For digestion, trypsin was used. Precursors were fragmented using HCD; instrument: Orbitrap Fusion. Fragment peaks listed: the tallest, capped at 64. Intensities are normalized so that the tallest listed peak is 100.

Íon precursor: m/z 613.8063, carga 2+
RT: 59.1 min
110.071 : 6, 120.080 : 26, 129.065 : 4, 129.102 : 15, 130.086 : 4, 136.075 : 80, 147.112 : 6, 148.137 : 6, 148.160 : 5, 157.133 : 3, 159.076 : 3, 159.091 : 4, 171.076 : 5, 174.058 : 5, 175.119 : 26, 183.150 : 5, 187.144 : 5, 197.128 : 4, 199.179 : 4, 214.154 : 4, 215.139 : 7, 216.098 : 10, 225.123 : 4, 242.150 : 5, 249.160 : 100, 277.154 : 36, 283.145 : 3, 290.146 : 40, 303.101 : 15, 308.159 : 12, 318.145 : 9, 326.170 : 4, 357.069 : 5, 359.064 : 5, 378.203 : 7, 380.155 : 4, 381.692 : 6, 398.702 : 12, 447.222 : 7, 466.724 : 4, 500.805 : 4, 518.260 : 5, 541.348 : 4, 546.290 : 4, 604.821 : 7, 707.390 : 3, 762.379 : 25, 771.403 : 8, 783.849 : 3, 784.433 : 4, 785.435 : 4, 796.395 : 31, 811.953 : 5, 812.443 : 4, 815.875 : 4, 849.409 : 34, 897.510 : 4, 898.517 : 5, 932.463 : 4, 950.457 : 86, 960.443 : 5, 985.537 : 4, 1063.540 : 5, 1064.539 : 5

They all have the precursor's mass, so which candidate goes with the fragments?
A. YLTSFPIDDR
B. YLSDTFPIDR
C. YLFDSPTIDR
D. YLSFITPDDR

Answer: A
Matched ions (b and y): 11 for A, 5 for B, 5 for C and 5 for D.

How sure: 99%
Peaks accounted for:
249.160 a2
950.457 y8
136.075 immonium Y
290.146 y2
277.154 b2
849.409 y7
175.119 y1
120.080 immonium F
762.379 y6
308.159 y5^2
215.139 int(LT)
378.203 b3
447.222 b4-H2O
381.692 y6^2
1064.539 y9 M+1
518.260 y4
187.144 int(LT-CO)
1063.540 y9
197.128 int(LT-H2O)
466.724 y8-H2O^2
326.170 int(PID)